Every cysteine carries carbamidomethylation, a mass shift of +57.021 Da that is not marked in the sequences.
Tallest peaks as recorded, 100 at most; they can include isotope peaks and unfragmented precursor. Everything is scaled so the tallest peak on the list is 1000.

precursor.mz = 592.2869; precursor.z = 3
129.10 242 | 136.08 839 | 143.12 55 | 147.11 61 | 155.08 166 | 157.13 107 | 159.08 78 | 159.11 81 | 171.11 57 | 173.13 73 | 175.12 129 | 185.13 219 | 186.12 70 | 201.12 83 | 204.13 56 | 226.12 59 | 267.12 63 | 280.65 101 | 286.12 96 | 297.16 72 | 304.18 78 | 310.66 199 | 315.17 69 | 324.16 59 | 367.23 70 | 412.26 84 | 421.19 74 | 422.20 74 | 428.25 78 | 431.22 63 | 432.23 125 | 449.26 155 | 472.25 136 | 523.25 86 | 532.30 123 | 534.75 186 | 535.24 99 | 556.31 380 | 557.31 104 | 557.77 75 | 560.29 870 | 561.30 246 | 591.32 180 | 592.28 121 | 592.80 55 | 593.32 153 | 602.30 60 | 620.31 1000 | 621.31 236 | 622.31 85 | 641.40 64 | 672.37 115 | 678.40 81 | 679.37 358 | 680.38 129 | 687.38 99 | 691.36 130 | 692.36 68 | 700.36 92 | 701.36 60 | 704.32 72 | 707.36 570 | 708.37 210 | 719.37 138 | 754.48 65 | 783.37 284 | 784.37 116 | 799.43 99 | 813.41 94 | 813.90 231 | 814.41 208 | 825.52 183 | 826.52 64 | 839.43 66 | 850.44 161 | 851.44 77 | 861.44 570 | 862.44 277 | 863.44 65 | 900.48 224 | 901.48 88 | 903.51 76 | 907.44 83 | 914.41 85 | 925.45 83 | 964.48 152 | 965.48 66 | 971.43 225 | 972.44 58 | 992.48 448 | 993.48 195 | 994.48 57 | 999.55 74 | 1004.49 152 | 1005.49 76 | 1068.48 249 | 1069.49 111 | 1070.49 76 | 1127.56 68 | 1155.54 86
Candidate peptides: {"RFQQFPGMYPTM(ox)AGK": "99%"}
Mods: oxidation on M12
Monoisotopic mass: 1773.8331 Da
Precursor error: +3.3 ppm
Explained intensity: 68%
Cleavages seen: 11 of 14
Annotated peaks: {"620.31": "y6", "560.29": "b4", "136.08": "imm(Y)", "861.44": "b7", "707.36": "b5", "992.48": "b8", "556.31": "y6-CH4SO", "679.37": "a5", "783.37": "y7", "862.44": "b7 M+1", "1068.48": "y10", "561.30": "b4 M+1", "129.10": "y1-H2O", "621.31": "y6 M+1", "971.43": "y9", "708.37": "b5 M+1", "310.66": "y6^2", "993.48": "b8 M+1", "534.75": "y10^2", "155.08": "int PG", "1004.49": "y10-CH4SO", "964.48": "a8", "719.37": "y7-CH4SO", "680.38": "a5 M+1", "432.23": "b3", "532.30": "a4", "592.28": "parent^3", "784.37": "y7 M+1", "1069.49": "y10 M+1", "557.31": "y6-CH4SO M+1", "280.65": "b4^2", "535.24": "y10^2 M+1", "286.12": "int PGM", "523.25": "y5", "1155.54": "b9", "914.41": "y8", "622.31": "y6 M+2", "907.44": "y9-CH4SO", "304.18": "b2", "1070.49": "y10 M+2", "1005.49": "y10-CH4SO M+1", "186.12": "y2-H2O", "965.48": "a8 M+1", "863.44": "b7 M+2", "431.22": "b7^2", "147.11": "y1", "602.30": "y6-H2O", "972.44": "y9 M+1", "994.48": "b8 M+2", "204.13": "y2"}

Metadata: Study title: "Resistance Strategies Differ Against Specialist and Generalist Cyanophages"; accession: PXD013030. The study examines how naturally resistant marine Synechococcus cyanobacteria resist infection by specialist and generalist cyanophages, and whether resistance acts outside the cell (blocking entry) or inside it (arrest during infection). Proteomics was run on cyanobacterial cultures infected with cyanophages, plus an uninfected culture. Recorded for this sample: organism: Synechococcus; treatment: uninfected. Protease used: trypsin. For these measurements the instrument was Q Exactive and fragmentation was done by HCD.